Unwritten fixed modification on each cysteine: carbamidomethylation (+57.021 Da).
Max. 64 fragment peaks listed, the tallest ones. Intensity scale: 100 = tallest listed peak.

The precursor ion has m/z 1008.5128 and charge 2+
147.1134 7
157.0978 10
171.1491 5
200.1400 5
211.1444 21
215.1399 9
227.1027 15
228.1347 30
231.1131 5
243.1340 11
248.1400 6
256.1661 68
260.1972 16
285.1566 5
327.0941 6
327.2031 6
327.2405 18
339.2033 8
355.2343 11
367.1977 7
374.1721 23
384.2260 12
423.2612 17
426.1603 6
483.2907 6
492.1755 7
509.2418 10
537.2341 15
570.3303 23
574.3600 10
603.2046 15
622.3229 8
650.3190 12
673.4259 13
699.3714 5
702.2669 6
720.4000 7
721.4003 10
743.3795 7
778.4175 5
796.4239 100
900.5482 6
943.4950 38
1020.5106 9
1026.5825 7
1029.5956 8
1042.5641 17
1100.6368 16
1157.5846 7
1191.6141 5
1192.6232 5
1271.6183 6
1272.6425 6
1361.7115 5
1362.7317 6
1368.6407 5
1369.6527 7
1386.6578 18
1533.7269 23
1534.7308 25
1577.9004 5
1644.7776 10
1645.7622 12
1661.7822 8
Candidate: VGVVQFS[Formyl]NDVFPEFYLK
Confidence in the match: 90%
Molecular formula: C97H138N20O27
Calculated mass: 2015.0040 Da
Error: +3.5 ppm
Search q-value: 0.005
Order not fixed by the main ion series: V1-G2
Annotated peaks: 147.1134 (y1), 157.0978 (b2), 200.1400 (internal-VQ-CO), 227.1027 (internal-PE), 228.1347 (internal-VQ), 256.1661 (b3), 260.1972 (y2), 327.2031 (internal-VVQ), 327.2405 (a4), 355.2343 (b4), 374.1721 (internal-FPE), 384.2260 (internal-GVVQ), 423.2612 (y3), 483.2907 (b5), 492.1755 (internal-FS[Formyl]ND), 537.2341 (internal-PEFY), 570.3303 (y4), 650.3190 (internal-PEFYL), 699.3714 (y5), 778.4175 (y6-H2O), 796.4239 (y6), 943.4950 (y7), 1042.5641 (y8), 1157.5846 (y9), 1271.6183 (y10), 1368.6407 (y11-H2O), 1369.6527 (y11-H2O M+1), 1386.6578 (y11), 1533.7269 (y12), 1534.7308 (y12 M+1), 1644.7776 (y13-NH3), 1661.7822 (y13)

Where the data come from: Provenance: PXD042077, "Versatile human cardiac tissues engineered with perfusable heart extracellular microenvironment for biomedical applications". Biological source: Sus scrofa domesticus. Sample details: material: decellularized heart extracellular matrix hydrogel. Protein digestion was performed with trypsin. Fragmentation was carried out by HCD, with Q Exactive HF as the instrument.